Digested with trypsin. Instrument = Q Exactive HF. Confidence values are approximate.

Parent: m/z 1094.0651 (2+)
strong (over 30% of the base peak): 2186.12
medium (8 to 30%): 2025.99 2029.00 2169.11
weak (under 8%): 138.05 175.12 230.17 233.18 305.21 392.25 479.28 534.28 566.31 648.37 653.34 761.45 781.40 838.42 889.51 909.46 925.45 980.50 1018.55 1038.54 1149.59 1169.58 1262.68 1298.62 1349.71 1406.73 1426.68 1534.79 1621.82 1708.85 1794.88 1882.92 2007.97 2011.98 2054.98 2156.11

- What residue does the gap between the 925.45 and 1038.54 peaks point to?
  The match is leucine or isoleucine (L/I): gap 113.09, residue mass 113.08.

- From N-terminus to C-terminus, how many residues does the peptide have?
  The peptide has 18 residues.

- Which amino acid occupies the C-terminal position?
  Arginine [R].

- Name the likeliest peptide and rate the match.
  [TMTpro]-SSSSQGSLMEQISSVVTR
Match confidence: firm, 99%

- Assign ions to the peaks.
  {"y1+": 175.12, "y6+": 648.37, "y7+": 761.45, "y8+": 889.51, "y9+": 1018.55, "y10+": 1149.59, "y11+": 1262.68, "y12+": 1349.71, "y13+": 1406.73, "y14+": 1534.79, "y15+": 1621.82, "y16+": 1708.85, "b1+": 392.25, "b2+": 479.28, "b3+": 566.31, "b4+": 653.34, "b5+": 781.40, "b6+": 838.42, "b7+": 925.45, "b8+": 1038.54, "b9+": 1169.58, "b10+": 1298.62, "b11+": 1426.68, "b15-H2O+": 1794.88, "cleaved tag": 305.21}

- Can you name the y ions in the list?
  y1, y6, y7, y8, y9, y10, y11, y12, y13, y14, y15 and y16.

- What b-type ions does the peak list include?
  b1, b2, b3, b4, b5, b6, b7, b8, b9, b10 and b11.